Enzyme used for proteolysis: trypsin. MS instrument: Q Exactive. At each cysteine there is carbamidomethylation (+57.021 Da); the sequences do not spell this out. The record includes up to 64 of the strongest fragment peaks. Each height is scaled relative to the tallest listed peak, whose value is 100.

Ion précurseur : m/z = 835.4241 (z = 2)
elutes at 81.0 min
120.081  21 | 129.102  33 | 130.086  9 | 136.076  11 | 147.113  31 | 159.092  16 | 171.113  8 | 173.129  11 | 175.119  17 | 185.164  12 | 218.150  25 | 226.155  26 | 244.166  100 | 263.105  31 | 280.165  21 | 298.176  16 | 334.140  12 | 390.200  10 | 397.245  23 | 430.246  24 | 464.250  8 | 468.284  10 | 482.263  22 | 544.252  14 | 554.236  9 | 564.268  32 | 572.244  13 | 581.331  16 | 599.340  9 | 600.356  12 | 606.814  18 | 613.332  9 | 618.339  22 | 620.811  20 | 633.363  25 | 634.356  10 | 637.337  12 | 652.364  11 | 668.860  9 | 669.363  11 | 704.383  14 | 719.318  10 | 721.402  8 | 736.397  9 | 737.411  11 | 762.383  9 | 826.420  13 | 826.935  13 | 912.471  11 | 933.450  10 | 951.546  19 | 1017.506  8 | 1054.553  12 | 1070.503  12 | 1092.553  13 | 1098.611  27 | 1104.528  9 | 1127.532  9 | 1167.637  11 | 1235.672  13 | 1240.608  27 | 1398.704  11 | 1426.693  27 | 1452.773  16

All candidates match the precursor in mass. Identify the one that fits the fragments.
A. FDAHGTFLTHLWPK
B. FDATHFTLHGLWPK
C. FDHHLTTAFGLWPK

Answer: B (FDATHFTLHGLWPK). Matching b and y ions: 13 for A, 23 for B and 13 for C.

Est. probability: 0.99
Interpreted peaks: {"Imm-F": 120.081, "y1-H2O": 129.102, "y1-NH3": 130.086, "y1": 147.113, "Imm-W": 159.092, "internal GL": 171.113, "y2-H2O": 226.155, "y2": 244.166, "b2": 263.105, "b3": 334.140, "y3": 430.246, "a5": 544.252, "b5-H2O": 554.236, "b10²⁺": 564.268, "b5": 572.244, "y5": 600.356, "y10²⁺": 618.339, "b11²⁺": 620.811, "y11²⁺": 668.860, "y11²⁺ isotope": 669.363, "y12²⁺": 704.383, "b6": 719.318, "y6": 737.411, "b13²⁺": 762.383, "parent-H2O²⁺": 826.420, "b8": 933.450, "y8": 951.546, "b9": 1070.503, "y9": 1098.611, "b10": 1127.532, "y10": 1235.672, "b11": 1240.608, "a12": 1398.704, "b12": 1426.693}